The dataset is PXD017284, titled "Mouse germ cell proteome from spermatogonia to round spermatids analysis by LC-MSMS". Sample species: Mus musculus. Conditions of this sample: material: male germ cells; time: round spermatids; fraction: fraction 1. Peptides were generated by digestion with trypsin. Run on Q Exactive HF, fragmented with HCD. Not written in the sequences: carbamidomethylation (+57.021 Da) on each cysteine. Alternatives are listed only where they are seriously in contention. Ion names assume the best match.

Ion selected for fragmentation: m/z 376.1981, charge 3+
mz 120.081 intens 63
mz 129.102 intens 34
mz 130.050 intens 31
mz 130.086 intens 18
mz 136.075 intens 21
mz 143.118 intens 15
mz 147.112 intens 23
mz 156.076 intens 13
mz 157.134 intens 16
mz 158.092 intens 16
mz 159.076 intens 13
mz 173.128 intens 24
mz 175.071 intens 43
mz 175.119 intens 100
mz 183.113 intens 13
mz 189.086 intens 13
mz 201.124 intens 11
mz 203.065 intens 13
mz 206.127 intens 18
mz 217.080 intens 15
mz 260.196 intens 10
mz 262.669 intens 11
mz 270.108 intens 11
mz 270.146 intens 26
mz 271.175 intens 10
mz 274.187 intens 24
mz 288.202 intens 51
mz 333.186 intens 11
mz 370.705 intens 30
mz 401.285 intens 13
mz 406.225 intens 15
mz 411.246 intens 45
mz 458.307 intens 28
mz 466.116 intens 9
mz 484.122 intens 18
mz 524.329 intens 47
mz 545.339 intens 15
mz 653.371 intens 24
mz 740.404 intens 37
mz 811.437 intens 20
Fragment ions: y1 175.119; y4 524.329; y3 411.246; a2 175.071; y6 740.404; y6(2+) 370.705; int. SL-CO 173.128; y5 653.371; y2 274.187; y7 811.437; y3(2+) 206.127; y1-NH3 158.092; int. SE 217.080; y7(2+) 406.225; int. SE-CO 189.086; b2 203.065; int. AS 159.076; int. SL-H2O 183.113; y4(2+) 262.669; int. SL 201.124
Potential peptides:
1. DSLASELHVR: near certain
Mods: none; Calculated mass: 1125.5778 Da; Error: -4.8 ppm; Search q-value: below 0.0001; Measured neutral mass: 1125.572 Da